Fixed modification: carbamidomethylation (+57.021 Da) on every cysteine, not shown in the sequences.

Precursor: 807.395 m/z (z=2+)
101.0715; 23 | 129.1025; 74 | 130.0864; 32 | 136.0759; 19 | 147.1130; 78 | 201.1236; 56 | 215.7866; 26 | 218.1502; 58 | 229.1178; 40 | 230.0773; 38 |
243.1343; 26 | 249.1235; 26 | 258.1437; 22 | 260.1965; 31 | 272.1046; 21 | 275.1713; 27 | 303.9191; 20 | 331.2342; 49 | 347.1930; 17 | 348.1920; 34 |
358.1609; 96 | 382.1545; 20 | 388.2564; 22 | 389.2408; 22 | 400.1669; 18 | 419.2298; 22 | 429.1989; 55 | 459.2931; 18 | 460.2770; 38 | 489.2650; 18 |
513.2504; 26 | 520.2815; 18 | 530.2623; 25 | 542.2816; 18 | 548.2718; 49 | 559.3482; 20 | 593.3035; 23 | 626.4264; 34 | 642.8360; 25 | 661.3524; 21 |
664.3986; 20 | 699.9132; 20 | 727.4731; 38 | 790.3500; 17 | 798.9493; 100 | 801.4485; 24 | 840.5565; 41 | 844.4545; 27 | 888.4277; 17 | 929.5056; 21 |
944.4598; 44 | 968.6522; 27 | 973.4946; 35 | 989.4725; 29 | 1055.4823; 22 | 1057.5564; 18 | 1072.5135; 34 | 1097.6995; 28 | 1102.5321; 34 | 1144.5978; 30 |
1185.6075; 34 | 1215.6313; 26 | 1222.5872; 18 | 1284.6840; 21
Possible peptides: {"DLEALQAQQDFAHK": "very likely, 85%"}
Modified residues: none; Chemical formula: C70H108N20O24; Matched intensity: 31%; Bond coverage: 6 of 13; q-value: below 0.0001; From protein: GRIP and coiled-coil domain-containing protein 2 (Gcc2, Q8CHG3); Residues: 699-712; Organism: Mus musculus; Neutral mass: 1612.775 Da
Peak assignments: 101.0715: imm Q, 129.1025: y1-H2O, 130.0864: y1-NH3, 147.1130: y1, 201.1236: a2, 229.1178: b2, 358.1609: b3, 429.1989: b4, 542.2816: b5, 593.3035: y10²⁺, 944.4598: y8, 1055.4823: y9-NH3, 1072.5135: y9, 1185.6075: y10
Probable second peptide in the scan: ESATEEKLTPVVLAK, 2+, precursor 807.95. Ions: 218.1502: y2, 331.2342: y3, 626.4264: y6, 727.4731: y7, 840.5565: y8, 888.4277: b8, 968.6522: y9, 989.4725: b9, 1097.6995: y10

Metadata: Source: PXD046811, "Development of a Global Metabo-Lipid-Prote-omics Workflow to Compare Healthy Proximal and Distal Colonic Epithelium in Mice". Organism(s): Mus musculus. Recorded for this sample: genotype: wild type; health: healthy. The digestion used trypsin. Spectra were recorded on Q Exactive HF-X using HCD fragmentation.